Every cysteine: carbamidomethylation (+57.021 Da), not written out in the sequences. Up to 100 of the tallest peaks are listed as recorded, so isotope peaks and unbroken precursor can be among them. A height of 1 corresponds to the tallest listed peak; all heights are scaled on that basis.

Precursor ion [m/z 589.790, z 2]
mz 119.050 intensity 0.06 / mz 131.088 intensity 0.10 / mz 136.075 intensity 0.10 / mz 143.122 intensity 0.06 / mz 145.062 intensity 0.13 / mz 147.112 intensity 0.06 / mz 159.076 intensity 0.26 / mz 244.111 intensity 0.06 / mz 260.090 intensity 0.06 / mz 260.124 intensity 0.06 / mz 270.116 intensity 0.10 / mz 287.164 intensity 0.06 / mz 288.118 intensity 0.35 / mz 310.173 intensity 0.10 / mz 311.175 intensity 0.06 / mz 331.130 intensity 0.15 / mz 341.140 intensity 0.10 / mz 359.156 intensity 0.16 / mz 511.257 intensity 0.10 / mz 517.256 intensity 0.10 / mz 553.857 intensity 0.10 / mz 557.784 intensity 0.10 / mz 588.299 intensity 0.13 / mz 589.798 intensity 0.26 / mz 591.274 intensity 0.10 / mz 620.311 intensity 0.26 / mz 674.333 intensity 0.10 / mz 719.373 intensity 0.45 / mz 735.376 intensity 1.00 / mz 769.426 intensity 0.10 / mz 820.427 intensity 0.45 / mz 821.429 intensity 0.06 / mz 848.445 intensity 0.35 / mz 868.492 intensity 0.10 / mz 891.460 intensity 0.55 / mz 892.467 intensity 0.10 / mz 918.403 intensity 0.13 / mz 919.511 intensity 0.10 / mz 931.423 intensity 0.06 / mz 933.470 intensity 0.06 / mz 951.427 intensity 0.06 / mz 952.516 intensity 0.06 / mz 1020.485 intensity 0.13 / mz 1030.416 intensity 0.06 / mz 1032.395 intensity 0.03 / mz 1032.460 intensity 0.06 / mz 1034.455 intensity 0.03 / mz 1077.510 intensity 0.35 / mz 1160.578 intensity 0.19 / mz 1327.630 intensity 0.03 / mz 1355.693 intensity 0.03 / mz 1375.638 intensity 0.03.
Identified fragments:
147.112: y1
310.173: y2
620.311: y4
719.373: y5
820.427: y6
891.460: y7
1020.485: y8
1077.510: y9
159.076: b2
288.118: b3
359.156: b4
1032.460: b9
341.140: b4-H2O
260.124: a3
511.257: internal-TVFY
136.075: Imm-Y
821.429: y6 13C
892.467: y7 13C
Peptide call: TGEATVFYYK, probability 99%
Molecular formula: C56H79N11O17; Share of listed intensity explained: 47%; Neutral mass: 1177.565 Da

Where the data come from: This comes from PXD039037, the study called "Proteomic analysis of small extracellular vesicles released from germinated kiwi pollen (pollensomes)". The sample under study is from Actinidia chinensis. Conditions of this sample: material: extracellular vesicles from pollen; treatment: germinated pollen; medium: germination medium (10% sucrose, boric acid, calcium nitrate). Proteins were cut into peptides with trypsin. The spectra were recorded on TripleTOF 6600.